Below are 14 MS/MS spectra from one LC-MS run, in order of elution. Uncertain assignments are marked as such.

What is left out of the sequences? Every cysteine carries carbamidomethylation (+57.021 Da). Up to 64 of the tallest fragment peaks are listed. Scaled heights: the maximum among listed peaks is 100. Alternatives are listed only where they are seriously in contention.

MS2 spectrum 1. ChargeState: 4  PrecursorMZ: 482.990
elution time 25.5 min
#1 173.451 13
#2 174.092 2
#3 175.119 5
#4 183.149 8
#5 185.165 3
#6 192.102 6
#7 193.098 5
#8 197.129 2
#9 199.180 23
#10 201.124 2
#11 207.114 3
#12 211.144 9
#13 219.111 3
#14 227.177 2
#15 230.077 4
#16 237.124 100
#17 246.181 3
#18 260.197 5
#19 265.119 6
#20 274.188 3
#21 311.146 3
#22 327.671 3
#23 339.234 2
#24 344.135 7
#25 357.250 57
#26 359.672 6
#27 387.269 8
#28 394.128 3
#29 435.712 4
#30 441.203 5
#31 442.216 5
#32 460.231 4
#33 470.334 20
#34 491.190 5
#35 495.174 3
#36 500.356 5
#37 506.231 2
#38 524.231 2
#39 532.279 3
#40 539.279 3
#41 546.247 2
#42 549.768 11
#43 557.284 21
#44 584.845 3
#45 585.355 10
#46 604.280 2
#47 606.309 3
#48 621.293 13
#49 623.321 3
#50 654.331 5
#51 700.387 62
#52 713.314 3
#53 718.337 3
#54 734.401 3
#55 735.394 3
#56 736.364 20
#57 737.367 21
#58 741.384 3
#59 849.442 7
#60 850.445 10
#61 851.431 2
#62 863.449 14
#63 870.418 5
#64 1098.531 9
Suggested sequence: KKEPEEEIDIPPWM[+31.9898]R (less likely) / KKEPEEEIDIPPW[+31.9898]MR (less likely)
Fragment annotation (first sequence): 175.119 (y1 +R), 524.231 (y3 +WM[+31.9898]), 621.293 (y4 +P), 311.146 (y4++), 718.337 (y5 +P), 359.672 (y5++), 741.384 (b6), 870.418 (b7 +E), 435.712 (b7++), 1098.531 (b9 +ID), 549.768 (b9++), 606.309 (b10++ +I)

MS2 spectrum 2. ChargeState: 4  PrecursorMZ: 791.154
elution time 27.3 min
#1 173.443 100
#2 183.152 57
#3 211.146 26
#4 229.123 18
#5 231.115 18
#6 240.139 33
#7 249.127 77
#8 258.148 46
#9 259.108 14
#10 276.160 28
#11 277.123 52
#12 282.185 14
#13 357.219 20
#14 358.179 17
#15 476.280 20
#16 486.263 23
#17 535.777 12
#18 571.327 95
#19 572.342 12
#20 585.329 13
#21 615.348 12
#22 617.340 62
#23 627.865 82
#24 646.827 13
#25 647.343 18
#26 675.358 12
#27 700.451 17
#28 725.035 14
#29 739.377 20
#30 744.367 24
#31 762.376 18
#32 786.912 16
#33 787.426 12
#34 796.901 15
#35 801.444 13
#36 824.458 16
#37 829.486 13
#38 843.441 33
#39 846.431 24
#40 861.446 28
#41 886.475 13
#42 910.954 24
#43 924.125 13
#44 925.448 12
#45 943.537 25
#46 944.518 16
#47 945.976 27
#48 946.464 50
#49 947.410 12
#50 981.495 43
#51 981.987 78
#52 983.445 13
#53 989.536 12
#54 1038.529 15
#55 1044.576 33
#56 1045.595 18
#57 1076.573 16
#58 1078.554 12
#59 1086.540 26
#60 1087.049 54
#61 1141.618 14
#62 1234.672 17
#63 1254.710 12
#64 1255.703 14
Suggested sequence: EFVEKEVKPIAAEVDEN[+0.9840]ERFPVETVEK (highly likely)
Fragment annotation: 276.160 (y2 +EK), 476.280 (y4 +TV), 801.444 (y7 +PVE), 617.340 (y10++ +ERF), 739.377 (y12++ +EN[+0.9840]), 796.901 (y13++ +D), 846.431 (y14++ +V), 910.954 (y15++ +E), 946.464 (y16++ +A), 981.987 (y17++ +A), 1038.529 (y18++ +I), 1087.049 (y19++ +P), 725.035 (y19+++), 886.475 (y23+++), 277.123 (b2 +EF), 762.376 (b6), 861.446 (b7 +V), 989.536 (b8 +K), 258.148 (y2-H2O), 357.219 (y3-H2O), 1078.554 (y19-NH3++), 259.108 (b2-H2O), 358.179 (b3-H2O), 744.367 (b6-H2O), 843.441 (b7-H2O), 486.263 (b8-H2O++), 249.127 (a2), 786.912 (precursor-NH3++++), 282.185 (int. PIA)

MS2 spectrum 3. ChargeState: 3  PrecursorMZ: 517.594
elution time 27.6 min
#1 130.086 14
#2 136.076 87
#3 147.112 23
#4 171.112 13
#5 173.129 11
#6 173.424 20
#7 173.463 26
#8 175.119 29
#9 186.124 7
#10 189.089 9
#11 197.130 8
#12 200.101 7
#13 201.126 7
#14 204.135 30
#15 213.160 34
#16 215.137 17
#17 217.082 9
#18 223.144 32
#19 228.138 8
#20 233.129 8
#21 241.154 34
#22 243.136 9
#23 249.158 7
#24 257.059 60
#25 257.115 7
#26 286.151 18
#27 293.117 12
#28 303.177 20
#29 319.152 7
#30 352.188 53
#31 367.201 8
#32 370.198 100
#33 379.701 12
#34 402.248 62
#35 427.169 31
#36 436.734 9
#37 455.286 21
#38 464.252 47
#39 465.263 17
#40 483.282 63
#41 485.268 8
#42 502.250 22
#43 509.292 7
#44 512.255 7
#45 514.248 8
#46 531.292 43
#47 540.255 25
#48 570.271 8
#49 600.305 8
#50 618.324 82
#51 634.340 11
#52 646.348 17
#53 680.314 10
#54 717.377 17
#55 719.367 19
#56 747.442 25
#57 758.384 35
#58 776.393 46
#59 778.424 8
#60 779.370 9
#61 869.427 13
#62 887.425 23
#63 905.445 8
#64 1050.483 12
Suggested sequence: [+26.0157]-ITEIYEGTSEVQR (highly likely)
Fragment annotation: 175.119 (y1 +R), 303.177 (y2 +Q), 402.248 (y3 +V), 531.292 (y4 +E), 618.324 (y5 +S), 719.367 (y6 +T), 776.393 (y7 +G), 905.445 (y8 +E), 241.154 (b2 +[+26.0157]-IT), 370.198 (b3 +E), 483.282 (b4 +I), 646.348 (b5 +Y), 286.151 (y2-NH3), 600.305 (y5-H2O), 758.384 (y7-H2O), 379.701 (y7-H2O++), 887.425 (y8-H2O), 1050.483 (y9-H2O), 223.144 (b2-H2O), 352.188 (b3-H2O), 465.263 (b4-H2O), 213.160 (a2), 455.286 (a4), 189.089 (int. TS), 217.082 (int. SE), 243.136 (int. EI), 293.117 (int. YE), 136.076 (Y immonium)

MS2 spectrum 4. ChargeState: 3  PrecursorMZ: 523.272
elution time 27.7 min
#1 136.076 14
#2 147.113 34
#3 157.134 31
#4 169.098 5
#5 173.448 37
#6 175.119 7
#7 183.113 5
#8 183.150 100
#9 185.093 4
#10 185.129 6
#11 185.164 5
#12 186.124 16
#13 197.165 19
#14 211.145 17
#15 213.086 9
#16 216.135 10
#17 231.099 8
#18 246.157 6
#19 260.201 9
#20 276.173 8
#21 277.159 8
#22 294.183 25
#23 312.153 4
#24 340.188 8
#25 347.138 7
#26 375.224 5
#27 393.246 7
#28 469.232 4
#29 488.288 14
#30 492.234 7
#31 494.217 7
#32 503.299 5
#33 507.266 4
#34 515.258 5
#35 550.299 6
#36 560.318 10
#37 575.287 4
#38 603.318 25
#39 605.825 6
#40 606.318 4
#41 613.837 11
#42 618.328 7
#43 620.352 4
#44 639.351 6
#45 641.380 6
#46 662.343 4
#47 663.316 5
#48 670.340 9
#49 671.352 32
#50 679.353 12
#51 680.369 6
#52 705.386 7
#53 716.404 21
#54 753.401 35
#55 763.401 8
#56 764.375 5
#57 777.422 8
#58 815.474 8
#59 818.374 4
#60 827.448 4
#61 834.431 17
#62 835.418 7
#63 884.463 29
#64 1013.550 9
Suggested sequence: [+26.0157]-ALEESKGGETFVFK (highly likely)
Fragment annotation: 147.113 (y1 +K), 294.183 (y2 +F), 393.246 (y3 +V), 884.463 (y8), 550.299 (y10++ +SK), 211.145 (b2 +[+26.0157]-AL), 340.188 (b3 +E), 469.232 (b4 +E), 276.173 (y2-H2O), 277.159 (y2-NH3), 670.340 (y12-H2O++), 183.150 (a2)

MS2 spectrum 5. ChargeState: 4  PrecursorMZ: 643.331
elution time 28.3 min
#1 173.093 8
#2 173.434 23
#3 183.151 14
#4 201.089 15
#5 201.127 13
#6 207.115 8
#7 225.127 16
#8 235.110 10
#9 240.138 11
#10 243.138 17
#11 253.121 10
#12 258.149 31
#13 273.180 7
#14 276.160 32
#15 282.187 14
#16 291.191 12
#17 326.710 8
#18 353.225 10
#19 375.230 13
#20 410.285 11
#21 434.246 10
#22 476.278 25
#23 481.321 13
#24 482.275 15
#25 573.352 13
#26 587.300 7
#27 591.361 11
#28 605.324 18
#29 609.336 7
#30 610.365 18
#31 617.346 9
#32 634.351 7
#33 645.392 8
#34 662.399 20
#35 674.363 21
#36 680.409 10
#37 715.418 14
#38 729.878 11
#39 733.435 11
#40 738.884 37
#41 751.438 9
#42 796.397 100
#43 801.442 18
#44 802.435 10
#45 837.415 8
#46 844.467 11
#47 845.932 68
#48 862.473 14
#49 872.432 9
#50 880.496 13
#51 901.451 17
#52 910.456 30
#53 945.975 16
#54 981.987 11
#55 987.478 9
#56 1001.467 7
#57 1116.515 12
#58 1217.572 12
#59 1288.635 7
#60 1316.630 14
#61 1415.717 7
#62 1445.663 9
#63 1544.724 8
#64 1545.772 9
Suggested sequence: [+42.0106]-EVKPIAAEVDENERFPVETVEK (less likely)
Fragment annotation: 276.160 (y2 +EK), 375.230 (y3 +V), 476.278 (y4 +T), 605.324 (y5 +E), 801.442 (y7 +PV), 674.363 (y11++), 738.884 (y12++ +E), 796.397 (y13++ +D), 845.932 (y14++ +V), 910.456 (y15++ +E), 945.975 (y16++ +A), 680.409 (b6), 880.496 (b8 +AE), 258.149 (y2-H2O), 729.878 (y12-H2O++), 837.415 (y14-NH3++), 901.451 (y15-H2O++), 253.121 (b2-H2O), 591.361 (b5-H2O), 662.399 (b6-H2O), 733.435 (b7-H2O), 862.473 (b8-H2O), 243.138 (a2), 173.093 (int. AE-CO), 201.089 (int. AE), 201.127 (int. TV), 282.187 (int. PIA), 353.225 (int. PIAA), 410.285 (int. KPIA)

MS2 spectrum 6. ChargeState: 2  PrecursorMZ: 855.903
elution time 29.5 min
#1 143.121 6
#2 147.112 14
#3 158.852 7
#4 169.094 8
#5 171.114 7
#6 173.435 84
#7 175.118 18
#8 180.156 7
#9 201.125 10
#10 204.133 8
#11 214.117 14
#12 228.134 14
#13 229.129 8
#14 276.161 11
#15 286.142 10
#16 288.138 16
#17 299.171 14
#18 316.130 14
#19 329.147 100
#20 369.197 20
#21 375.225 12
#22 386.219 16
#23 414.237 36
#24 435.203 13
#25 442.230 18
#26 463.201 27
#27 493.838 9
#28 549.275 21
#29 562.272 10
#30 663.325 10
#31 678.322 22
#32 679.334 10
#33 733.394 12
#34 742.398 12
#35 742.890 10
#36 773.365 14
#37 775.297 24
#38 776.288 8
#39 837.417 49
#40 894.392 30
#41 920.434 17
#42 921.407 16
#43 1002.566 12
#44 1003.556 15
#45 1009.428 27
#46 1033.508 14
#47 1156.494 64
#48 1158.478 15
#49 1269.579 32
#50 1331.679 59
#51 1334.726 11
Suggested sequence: K[+27.9949]GDIIFDTDEYPNR (highly likely)
Fragment annotation: 175.118 (y1 +R), 386.219 (y3 +PN), 549.275 (y4 +Y), 678.322 (y5 +E), 894.392 (y7 +TD), 1009.428 (y8 +D), 1156.494 (y9 +F), 1269.579 (y10 +I), 214.117 (b2 +K[+27.9949]G), 329.147 (b3 +D), 442.230 (b4 +I), 414.237 (a4), 286.142 (int. GDI)

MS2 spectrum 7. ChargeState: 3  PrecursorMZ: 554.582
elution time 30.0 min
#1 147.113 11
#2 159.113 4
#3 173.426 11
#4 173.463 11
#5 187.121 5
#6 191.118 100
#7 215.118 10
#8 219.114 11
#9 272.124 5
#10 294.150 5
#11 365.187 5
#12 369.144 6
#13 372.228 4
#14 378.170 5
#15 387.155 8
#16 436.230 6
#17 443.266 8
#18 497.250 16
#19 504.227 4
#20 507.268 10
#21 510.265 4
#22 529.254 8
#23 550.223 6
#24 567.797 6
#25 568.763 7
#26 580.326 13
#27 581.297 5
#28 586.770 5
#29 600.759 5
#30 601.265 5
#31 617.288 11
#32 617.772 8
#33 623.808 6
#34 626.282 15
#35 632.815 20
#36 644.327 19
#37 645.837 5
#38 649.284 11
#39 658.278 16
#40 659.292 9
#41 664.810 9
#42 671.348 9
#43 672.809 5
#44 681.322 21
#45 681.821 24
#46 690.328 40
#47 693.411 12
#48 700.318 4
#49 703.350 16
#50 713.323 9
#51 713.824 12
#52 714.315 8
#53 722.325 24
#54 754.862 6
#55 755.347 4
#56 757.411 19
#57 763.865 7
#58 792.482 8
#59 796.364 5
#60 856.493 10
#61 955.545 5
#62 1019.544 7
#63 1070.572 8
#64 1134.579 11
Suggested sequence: AFDGVDYVIHAAAM[+15.9949]K with a calcium ion in place of two protons (+37.947 Da); the site is not settled (highly likely)
Fragment annotation: 147.113 (y1 +K), 294.150 (y2 +M[+15.9949]), 365.187 (y3 +A), 436.230 (y4 +A), 507.268 (y5 +A), 644.327 (y6 +H), 757.411 (y7 +I), 856.493 (y8 +V), 1019.544 (y9 +Y), 510.265 (y9++), 1134.579 (y10 +D), 567.797 (y10++), 645.837 (y12++ +GV), 722.325 (y13++ +D[+37.9469]), 219.114 (b2 +AF), 649.284 (b12++), 372.228 (y4-CH4SO), 443.266 (y5-CH4SO), 580.326 (y6-CH4SO), 693.411 (y7-CH4SO), 792.482 (y8-CH4SO), 955.545 (y9-CH4SO), 1070.572 (y10-CH4SO), 690.328 (y13-CH4SO++), 713.323 (y13-H2O++), 713.824 (y13-NH3++), 191.118 (a2), 272.124 (int. GVD), 378.170 (int. VDY)

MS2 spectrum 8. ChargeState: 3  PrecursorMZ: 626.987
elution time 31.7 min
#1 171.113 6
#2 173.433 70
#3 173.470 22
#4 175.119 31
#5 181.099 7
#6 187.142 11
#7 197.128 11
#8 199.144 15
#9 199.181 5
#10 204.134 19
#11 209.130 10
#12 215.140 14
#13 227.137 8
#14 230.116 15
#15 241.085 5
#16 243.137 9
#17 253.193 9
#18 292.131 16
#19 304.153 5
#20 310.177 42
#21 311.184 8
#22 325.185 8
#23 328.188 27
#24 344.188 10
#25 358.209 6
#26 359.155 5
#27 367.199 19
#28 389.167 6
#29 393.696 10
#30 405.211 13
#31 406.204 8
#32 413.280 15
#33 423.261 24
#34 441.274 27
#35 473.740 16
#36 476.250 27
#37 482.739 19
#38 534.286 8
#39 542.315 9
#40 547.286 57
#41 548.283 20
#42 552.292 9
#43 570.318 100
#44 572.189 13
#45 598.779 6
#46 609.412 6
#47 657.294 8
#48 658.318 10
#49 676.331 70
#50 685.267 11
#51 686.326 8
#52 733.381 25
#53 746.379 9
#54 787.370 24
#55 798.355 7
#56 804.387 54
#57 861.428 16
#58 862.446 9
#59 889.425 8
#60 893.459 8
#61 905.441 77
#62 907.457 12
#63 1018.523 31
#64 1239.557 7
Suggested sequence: [+26.0157]-LSTLEYQITQEAATER (highly likely)
Fragment annotation: 175.119 (y1 +R), 405.211 (y3 +TE), 476.250 (y4 +A), 547.286 (y5 +A), 676.331 (y6 +E), 804.387 (y7 +Q), 905.441 (y8 +T), 1018.523 (y9 +I), 227.137 (b2 +[+26.0157]-LS), 328.188 (b3 +T), 441.274 (b4 +L), 570.318 (b5 +E), 733.381 (b6 +Y), 230.116 (y4-NH3++), 658.318 (y6-H2O), 787.370 (y7-NH3), 393.696 (y7-H2O++), 209.130 (b2-H2O), 310.177 (b3-H2O), 423.261 (b4-H2O), 199.144 (a2), 413.280 (a4), 197.128 (int. TL-H2O), 215.140 (int. TL), 243.137 (int. LE), 292.131 (int. YQ), 359.155 (int. TQE)

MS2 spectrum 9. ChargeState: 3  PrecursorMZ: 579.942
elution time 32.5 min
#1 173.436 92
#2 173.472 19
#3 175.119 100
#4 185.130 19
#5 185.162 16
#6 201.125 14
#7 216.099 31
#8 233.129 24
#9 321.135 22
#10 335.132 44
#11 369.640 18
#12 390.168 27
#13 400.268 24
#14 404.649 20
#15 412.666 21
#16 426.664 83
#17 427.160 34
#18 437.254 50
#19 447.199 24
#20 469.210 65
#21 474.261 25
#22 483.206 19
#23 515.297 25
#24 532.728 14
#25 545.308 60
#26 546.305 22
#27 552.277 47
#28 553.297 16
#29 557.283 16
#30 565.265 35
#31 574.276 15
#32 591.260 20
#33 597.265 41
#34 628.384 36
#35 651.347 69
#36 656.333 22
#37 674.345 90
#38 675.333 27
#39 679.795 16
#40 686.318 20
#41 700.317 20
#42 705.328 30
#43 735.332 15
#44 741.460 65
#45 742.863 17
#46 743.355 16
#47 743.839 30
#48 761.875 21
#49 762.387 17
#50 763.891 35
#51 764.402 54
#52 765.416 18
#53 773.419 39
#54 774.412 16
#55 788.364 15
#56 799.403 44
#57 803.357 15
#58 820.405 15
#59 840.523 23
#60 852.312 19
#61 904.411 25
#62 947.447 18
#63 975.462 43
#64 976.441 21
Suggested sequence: TNINGAENIVEAAIDR with a calcium ion in place of two protons (+37.947 Da) (unlocalised) (highly likely)
Fragment annotation: 175.119 (y1 +R), 474.261 (y4 +AID), 545.308 (y5 +A), 674.345 (y6 +E), 773.419 (y7 +V), 705.328 (y13++), 761.875 (y14++ +I), 216.099 (b2 +TN), 852.312 (b8), 656.333 (y6-H2O), 574.276 (precursor-NH3+++)

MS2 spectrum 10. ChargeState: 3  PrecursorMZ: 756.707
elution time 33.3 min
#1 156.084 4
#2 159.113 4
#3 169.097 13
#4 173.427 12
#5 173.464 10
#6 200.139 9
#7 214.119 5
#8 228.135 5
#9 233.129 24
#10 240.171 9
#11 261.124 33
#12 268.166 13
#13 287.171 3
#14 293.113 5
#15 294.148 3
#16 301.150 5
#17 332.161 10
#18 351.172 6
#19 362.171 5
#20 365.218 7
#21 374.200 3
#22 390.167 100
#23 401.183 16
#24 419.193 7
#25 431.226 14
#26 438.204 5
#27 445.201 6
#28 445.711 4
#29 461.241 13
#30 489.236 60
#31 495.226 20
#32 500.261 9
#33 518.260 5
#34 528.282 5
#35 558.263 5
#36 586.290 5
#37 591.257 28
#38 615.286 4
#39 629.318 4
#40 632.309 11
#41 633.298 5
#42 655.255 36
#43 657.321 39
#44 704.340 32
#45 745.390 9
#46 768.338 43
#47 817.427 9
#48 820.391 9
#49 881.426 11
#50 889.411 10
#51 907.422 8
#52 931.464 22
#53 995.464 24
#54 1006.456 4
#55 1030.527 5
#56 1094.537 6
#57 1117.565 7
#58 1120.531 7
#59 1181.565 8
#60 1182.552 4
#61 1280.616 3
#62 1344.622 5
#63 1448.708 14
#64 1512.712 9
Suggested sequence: [+26.0157]-AGIPYEVPAYSVNIICGSGM[+15.9949]K (highly likely)
Fragment annotation: 294.148 (y2 +M[+15.9949]K), 351.172 (y3 +G), 438.204 (y4 +S), 495.226 (y5 +G), 655.255 (y6 +C), 768.338 (y7 +I), 881.426 (y8 +I), 995.464 (y9 +N), 1094.537 (y10 +V), 1181.565 (y11 +S), 1344.622 (y12 +Y), 1512.712 (y14 +PA), 268.166 (b3 +[+26.0157]-AGI), 365.218 (b4 +P), 528.282 (b5 +Y), 657.321 (b6 +E), 287.171 (y3-CH4SO), 374.200 (y4-CH4SO), 431.226 (y5-CH4SO), 591.257 (y6-CH4SO), 704.340 (y7-CH4SO), 817.427 (y8-CH4SO), 931.464 (y9-CH4SO), 489.236 (y9-H2O++), 1117.565 (y11-CH4SO), 240.171 (a3), 301.150 (int. SVN), 332.161 (int. PAY), 390.167 (int. PYE), 419.193 (int. PAYS), 518.260 (int. PAYSV), 586.290 (int. PYEVP)

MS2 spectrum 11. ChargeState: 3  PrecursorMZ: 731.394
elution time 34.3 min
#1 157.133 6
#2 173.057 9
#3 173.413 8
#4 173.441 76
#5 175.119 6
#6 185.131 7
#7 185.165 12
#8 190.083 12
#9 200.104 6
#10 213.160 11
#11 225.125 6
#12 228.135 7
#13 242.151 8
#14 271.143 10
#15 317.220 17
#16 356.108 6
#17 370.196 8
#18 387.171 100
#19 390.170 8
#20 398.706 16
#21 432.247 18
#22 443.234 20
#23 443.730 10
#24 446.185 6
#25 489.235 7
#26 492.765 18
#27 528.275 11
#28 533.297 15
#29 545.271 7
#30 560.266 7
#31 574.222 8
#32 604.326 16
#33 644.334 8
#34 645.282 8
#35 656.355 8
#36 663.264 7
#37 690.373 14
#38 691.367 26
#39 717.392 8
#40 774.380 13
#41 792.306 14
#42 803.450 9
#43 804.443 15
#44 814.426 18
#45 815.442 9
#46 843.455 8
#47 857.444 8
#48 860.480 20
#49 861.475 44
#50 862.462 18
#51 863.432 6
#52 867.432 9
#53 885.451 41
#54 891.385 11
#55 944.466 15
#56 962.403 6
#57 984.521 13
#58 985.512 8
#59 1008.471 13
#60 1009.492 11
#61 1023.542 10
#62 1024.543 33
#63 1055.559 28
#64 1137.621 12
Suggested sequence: IGAM[+15.9949]GPLTGAVAIYGISATN[+0.9840]GLK (highly likely)
Fragment annotation: 317.220 (y3 +GLK), 432.247 (y4 +N[+0.9840]), 533.297 (y5 +T), 604.326 (y6 +A), 691.367 (y7 +S), 804.443 (y8 +I), 861.475 (y9 +G), 1024.543 (y10 +Y), 1137.621 (y11 +I), 242.151 (b3 +IGA), 656.355 (b7), 814.426 (b9 +TG), 885.451 (b10 +A), 984.521 (b11 +V), 1055.559 (b12 +A), 843.455 (y9-H2O), 867.432 (b10-H2O), 228.135 (int. GAV)

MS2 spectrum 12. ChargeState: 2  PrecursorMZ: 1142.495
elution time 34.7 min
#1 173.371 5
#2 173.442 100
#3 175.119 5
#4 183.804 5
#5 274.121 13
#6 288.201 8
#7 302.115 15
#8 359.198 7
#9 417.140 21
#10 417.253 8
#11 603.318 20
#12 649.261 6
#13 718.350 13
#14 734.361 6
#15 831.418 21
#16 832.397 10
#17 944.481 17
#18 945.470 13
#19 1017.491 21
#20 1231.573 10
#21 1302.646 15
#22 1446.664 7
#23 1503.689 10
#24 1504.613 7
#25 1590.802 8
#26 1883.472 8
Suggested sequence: DWDYNSGTNN[+0.9840]VWLDADELR (more likely than not) / DWDYNSGTN[+0.9840]NVWLDADELR (less likely)
Fragment annotation (first sequence): 175.119 (y1 +R), 288.201 (y2 +L), 417.253 (y3 +E), 603.318 (y5 +AD), 718.350 (y6 +D), 831.418 (y7 +L), 1017.491 (y8 +W), 1231.573 (y10 +N[+0.9840]V), 1446.664 (y12 +TN), 1503.689 (y13 +G), 302.115 (b2 +DW), 417.140 (b3 +D), 274.121 (a2)

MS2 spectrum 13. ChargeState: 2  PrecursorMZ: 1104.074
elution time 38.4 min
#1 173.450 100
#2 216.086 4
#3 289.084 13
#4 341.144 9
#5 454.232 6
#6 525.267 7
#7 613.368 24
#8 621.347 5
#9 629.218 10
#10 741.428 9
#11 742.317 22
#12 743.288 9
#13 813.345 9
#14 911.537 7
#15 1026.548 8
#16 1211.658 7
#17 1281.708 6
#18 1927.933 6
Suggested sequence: [+26.0157]-DM[+15.9949]PENLALAALDVAGAPAQVAK (about even)
Fragment annotation: 613.368 (y6), 741.428 (y8 +GA), 911.537 (y10 +VA), 1026.548 (y11 +D), 1281.708 (y14 +AAL), 289.084 (b2 +[+26.0157]-DM[+15.9949]), 629.218 (b5 +PEN), 742.317 (b6 +L), 813.345 (b7 +A), 341.144 (int. PEN), 454.232 (int. PENL), 525.267 (int. PENLA)

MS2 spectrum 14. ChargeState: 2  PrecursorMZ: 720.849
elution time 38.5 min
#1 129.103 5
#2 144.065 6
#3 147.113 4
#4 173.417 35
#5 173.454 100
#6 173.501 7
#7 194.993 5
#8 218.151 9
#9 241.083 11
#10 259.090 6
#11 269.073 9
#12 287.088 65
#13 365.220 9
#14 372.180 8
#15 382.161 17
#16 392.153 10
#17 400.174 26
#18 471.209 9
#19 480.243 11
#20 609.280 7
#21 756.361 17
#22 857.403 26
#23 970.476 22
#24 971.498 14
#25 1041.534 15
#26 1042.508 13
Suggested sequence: [+42.0106]-EDLALTFEDFAK (highly likely)
Fragment annotation: 147.113 (y1 +K), 218.151 (y2 +A), 365.220 (y3 +F), 480.243 (y4 +D), 609.280 (y5 +E), 756.361 (y6 +F), 857.403 (y7 +T), 970.476 (y8 +L), 1041.534 (y9 +A), 287.088 (b2 +[+42.0106]-ED), 400.174 (b3 +L), 471.209 (b4 +A), 129.103 (y1-H2O), 269.073 (b2-H2O), 382.161 (b3-H2O), 144.065 (a1), 259.090 (a2), 372.180 (a3)

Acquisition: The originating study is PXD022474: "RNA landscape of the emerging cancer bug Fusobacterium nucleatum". Derived from Fusobacterium nucleatum subsp. nucleatum ATCC 23726. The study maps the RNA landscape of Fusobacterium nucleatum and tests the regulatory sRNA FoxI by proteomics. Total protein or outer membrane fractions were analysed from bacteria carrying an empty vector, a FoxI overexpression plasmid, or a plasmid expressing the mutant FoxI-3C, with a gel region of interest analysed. Conditions of this sample: strain: ATCC 23726. Protein cleavage by trypsin. For these measurements the instrument was Orbitrap Fusion and fragmentation was done by HCD.